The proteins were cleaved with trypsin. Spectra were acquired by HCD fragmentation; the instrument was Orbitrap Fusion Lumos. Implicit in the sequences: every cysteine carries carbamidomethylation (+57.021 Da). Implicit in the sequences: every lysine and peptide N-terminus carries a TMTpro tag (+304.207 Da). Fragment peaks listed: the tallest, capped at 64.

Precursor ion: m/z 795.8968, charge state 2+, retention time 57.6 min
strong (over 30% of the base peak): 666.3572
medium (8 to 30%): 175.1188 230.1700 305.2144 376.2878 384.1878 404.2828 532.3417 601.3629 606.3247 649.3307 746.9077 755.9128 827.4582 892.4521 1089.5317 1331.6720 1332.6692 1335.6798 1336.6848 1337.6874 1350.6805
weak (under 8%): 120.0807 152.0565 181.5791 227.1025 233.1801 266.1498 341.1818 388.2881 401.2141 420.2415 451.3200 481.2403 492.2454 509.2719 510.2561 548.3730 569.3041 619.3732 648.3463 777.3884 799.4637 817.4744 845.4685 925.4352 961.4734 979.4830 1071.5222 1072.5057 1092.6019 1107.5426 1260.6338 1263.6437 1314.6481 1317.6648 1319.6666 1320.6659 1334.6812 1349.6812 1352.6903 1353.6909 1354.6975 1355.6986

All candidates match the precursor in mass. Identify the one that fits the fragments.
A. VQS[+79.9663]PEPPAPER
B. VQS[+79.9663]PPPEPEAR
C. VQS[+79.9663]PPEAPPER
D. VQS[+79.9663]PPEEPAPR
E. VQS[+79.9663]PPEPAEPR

A
b and y ions matched in the spectrum: 8 for A, 4 for B, 6 for C, 5 for D and 6 for E.

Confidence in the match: almost certain
Matched peaks:
| m/z | ion |
|---|---|
| 175.1188 | y1+ |
| 227.1025 | int PE |
| 266.1498 | int PPA |
| 305.2144 | tag ion |
| 376.2878 | a1+ |
| 384.1878 | y3-NH3+ |
| 401.2141 | y3+ |
| 404.2828 | b1+ |
| 481.2403 | y9-H3PO4++ |
| 492.2454 | int PEPPA |
| 532.3417 | b2+ |
| 569.3041 | y5+ |
| 601.3629 | b3-H3PO4+ |
| 648.3463 | y6-H2O+ |
| 649.3307 | y6-NH3+ |
| 666.3572 | y6+ |
| 746.9077 | parent-H3PO4++ |
| 777.3884 | y7-H2O+ |
| 827.4582 | b5-H3PO4+ |
| 892.4521 | y8+ |
| 925.4352 | b5+ |
| 961.4734 | y9-H3PO4+ |
| 1089.5317 | y10-H3PO4+ |
| 1092.6019 | b8-H3PO4+ |